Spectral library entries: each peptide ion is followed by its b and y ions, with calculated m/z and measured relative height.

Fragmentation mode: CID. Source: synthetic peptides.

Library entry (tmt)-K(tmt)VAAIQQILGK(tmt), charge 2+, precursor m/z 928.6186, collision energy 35
376.276	53	y1
433.297	81	y2
458.295	17	y6(2+)
471.331	11	b5(2+)
535.360	13	b6(2+)
546.381	62	y3
550.355	2	y8(2+)
585.874	21	y9(2+)
587.428	94	b1
599.390	57	b7(2+)
635.408	4	y10(2+)
655.932	17	b8(2+)
659.465	87	y4
686.497	92	b2
712.474	25	b9(2+)
740.984	11	b10(2+)
757.534	57	b3
787.524	30	y5
828.571	100	b4
915.582	17	y6
941.655	42	b5
1028.667	40	y7
1069.713	49	b6
1099.704	28	y8
1170.741	62	y9
1197.772	62	b7
1269.809	85	y10
1310.856	74	b8
1423.940	66	b9
1480.962	34	b10

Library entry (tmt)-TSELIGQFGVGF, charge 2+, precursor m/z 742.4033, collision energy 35
223.108	5	y2
322.176	5	y3
379.198	15	y4
526.266	44	y5
547.292	13	b3
654.325	5	y6
660.377	80	b4
711.346	77	y7
773.461	100	b5
824.430	15	y8
830.482	10	b6
937.514	8	y9
958.541	77	b7
1105.609	49	b8
1162.631	33	b9
1261.699	5	b10

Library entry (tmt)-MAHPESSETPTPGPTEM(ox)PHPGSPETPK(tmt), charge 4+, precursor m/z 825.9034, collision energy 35
376.276	4	y1
398.205	12	b5(2+)
432.248	12	b2
441.721	8	b6(2+)
473.328	8	y2
521.293	8	y8(2+)
549.758	19	b8(2+)
569.307	23	b3
589.822	8	y9(2+)
600.282	42	b9(2+)
635.319	42	y16(3+)
638.348	50	y10(2+)
648.808	4	b10(2+)
669.001	4	y17(3+)
699.332	27	b11(2+)
701.352	15	y18(3+)
711.866	8	y11(2+)
735.035	15	y19(3+)
754.012	8	b19(3+)
776.369	8	b13(2+)
778.049	4	y20(3+)
786.363	4	b20(3+)
795.402	8	b5
800.472	12	y5
805.370	19	b21(3+)
807.060	8	y21(3+)
875.438	12	y14(2+)
903.948	12	y15(2+)
911.436	8	y24(3+)
943.428	8	b25(3+)
944.525	4	y7
952.475	88	y16(2+)
1002.999	8	y17(2+)
1041.578	8	y8
1051.525	100	y18(2+)
1098.509	8	b8
1102.049	19	y19(2+)
1199.556	15	b9
1253.602	4	y22(2+)

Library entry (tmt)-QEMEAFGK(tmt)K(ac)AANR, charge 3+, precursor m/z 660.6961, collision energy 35
289.162	1	y2
358.229	15	b1
360.199	5	y3
431.236	5	y4
479.803	3	y6(2+)
487.271	24	b2
508.314	14	y7(2+)
581.848	10	y8(2+)
601.342	7	y5
617.367	100	y9(2+)
618.312	27	b3
681.888	3	y10(2+)
690.373	19	b8(2+)
747.354	53	b4
775.426	29	b9(2+)
810.945	34	b10(2+)
811.930	55	y12(2+)
818.392	17	b5
846.463	23	b11(2+)
903.485	69	b12(2+)
965.460	4	b6
1015.621	4	y7
1022.481	2	b7
1162.689	3	y8

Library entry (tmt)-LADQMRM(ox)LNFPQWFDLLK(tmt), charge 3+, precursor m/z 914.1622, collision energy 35
343.254	17	b1
376.276	67	y1
489.360	33	y2
529.318	83	b3
546.281	17	b7(2+)
602.444	100	y3
638.369	17	y8(2+)
659.844	33	b9(2+)
717.471	50	y4
733.378	33	b10(2+)
845.934	17	b12(2+)
864.539	83	y5
898.984	17	y12(2+)
938.974	33	b13(2+)
1012.508	17	b14(2+)
1050.619	33	y6
1070.021	100	b15(2+)
1106.584	67	y15(2+)
1126.563	33	b16(2+)
1199.616	17	y17(2+)
1275.730	50	y8

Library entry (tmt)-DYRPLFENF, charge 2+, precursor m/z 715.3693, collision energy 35
280.129	2	y2
345.197	46	b1
381.211	1	b4(2+)
437.753	4	b5(2+)
508.260	3	b2
511.287	10	b6(2+)
556.240	2	y4
575.808	52	b7(2+)
632.830	100	b8(2+)
664.362	15	b3
766.377	9	y6
874.498	3	b5
922.478	3	y7
1021.567	4	b6
1085.542	74	y8
1150.609	4	b7

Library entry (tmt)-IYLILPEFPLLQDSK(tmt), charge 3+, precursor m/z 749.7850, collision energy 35
343.254	9	b1
353.700	2	y4(2+)
376.276	51	y1
410.242	5	y5(2+)
463.308	32	y2
506.318	8	b2
515.311	56	y7(2+)
578.335	43	y3
588.845	15	y8(2+)
619.402	18	b3
653.366	7	y9(2+)
701.893	51	y10(2+)
706.393	82	y4
732.486	53	b4
758.435	12	y11(2+)
814.977	7	y12(2+)
819.477	11	y5
845.570	100	b5
871.519	7	y13(2+)
932.561	5	y6
942.623	3	b6
953.050	2	y14(2+)
1029.614	30	y7
1071.665	16	b7
1176.683	3	y8
1218.734	37	b8
1402.778	1	y10
1428.870	3	b10
1541.954	2	b11

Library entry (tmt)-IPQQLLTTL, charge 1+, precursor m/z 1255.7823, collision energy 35
440.307	11	b2
568.366	17	b3
688.424	6	y6
696.424	57	b4
809.508	91	b5
913.535	94	y8
922.592	100	b6
1023.640	63	b7
1124.688	29	b8

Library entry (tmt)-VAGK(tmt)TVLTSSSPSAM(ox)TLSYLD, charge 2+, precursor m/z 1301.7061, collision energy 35
745.453	7	b11(2+)
814.555	5	b4
837.496	7	b13(2+)
858.391	2	y7
873.014	9	b14(2+)
915.603	7	b5
929.428	5	y8
946.532	12	b15(2+)
997.056	30	b16(2+)
1014.671	19	b6
1053.598	49	b17(2+)
1097.114	37	b18(2+)
1102.072	7	y19(2+)
1113.513	35	y10
1127.755	33	b7
1137.590	28	y20(2+)
1178.645	26	b19(2+)
1200.545	9	y11
1228.803	21	b8
1235.187	100	b20(2+)
1315.835	9	b9
1374.609	5	y13
1402.867	23	b10
1475.657	7	y14
1489.899	53	b11
1586.952	2	b12
1588.741	9	y15
1673.984	9	b13
1745.021	9	b14
1788.857	2	y17
1892.056	5	b15

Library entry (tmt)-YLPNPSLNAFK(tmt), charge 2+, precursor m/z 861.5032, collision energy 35
376.276	12	y1
393.234	51	b1
506.318	67	b2
523.344	12	y2
594.381	9	y3
603.370	2	b3
665.390	5	y10(2+)
708.424	15	y4
717.413	25	b4
814.466	1	b5
821.508	5	y5
901.498	3	b6
908.540	3	y6
1005.593	35	y7
1014.582	5	b7
1119.636	5	y8
1128.625	4	b8
1199.662	9	b9
1216.689	100	y9
1329.773	12	y10
1346.731	6	b10

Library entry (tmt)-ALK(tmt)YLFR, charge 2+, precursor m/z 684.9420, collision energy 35
301.207	22	b1
322.187	6	y2
414.291	8	b2
435.271	10	y3
467.810	29	b4(2+)
478.300	6	y5(2+)
524.352	64	b5(2+)
534.842	11	y6(2+)
598.335	100	y4
771.549	21	b3
934.613	14	b4
955.593	18	y5
1047.697	24	b5
1068.677	19	y6
1194.765	53	b6

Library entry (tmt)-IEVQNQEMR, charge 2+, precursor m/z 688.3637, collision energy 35
306.159	64	y2
339.155	1	y5(2+)
343.254	35	b1
403.185	2	y6(2+)
435.202	4	y3
472.297	87	b2
517.240	1	y8(2+)
563.261	8	y4
571.365	45	b3
677.304	12	y5
699.424	40	b4
805.362	25	y6
813.467	25	b5
904.431	62	y7
941.525	29	b6
1033.473	67	y8
1070.568	100	b7
1201.608	25	b8